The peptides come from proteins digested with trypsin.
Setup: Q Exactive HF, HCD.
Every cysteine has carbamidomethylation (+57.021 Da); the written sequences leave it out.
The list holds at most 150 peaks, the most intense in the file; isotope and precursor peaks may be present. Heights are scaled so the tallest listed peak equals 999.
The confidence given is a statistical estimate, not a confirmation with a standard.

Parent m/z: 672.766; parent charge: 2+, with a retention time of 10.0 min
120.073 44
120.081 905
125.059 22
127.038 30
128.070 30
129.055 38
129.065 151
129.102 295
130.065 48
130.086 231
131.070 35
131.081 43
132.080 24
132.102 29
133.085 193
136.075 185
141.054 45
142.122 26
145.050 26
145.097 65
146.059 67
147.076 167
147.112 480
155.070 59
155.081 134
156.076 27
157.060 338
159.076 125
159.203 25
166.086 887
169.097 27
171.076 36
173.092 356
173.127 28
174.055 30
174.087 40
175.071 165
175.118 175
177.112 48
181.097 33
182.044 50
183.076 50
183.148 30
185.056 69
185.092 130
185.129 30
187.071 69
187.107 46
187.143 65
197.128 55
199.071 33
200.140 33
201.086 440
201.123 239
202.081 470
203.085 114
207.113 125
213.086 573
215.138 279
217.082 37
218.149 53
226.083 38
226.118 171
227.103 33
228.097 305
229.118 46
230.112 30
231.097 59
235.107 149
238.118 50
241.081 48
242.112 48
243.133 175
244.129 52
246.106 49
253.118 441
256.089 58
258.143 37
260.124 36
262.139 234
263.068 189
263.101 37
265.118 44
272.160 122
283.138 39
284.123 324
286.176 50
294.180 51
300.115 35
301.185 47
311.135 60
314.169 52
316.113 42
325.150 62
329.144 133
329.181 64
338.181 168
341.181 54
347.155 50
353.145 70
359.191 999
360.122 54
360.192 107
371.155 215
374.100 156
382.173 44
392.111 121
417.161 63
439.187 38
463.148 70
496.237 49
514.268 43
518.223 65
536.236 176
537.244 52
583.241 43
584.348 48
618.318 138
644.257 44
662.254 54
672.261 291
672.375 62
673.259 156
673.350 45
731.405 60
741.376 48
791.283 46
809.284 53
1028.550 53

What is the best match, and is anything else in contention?
SSATAEDM[+15.9949]PDASF - 99%

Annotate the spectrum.
imm F = 120.081; y1 = 166.086; y2 = 253.118; b2-18 = 157.060; int. PDA = 284.123; b3-18 = 228.097; int. PDAS = 371.155; y5 = 536.236; int. ATA-18 = 226.118; a2 = 147.076; b2 = 175.071; int. EDM[+15.9949]-18 = 374.100; y2-18 = 235.107; b4-18 = 329.144; int. EDM[+15.9949] = 392.111; int. AEDM[+15.9949] = 463.148; y5-18 = 518.223; int. TAED = 417.161; int. DM[+15.9949]P = 360.122; b7 = 662.254; b8 = 809.284; int. ATA = 244.129; y5 M+1 = 537.244; b4 = 347.155; b3 = 246.106; int. SAT-18 = 242.112; b8-18 = 791.283; b7-18 = 644.257; int. AED = 316.113; y4 = 439.187; int. SAT = 260.124

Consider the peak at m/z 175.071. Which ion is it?
Ion b2 is the peak at m/z 175.071: the first 2 residues (SS), charge 1+.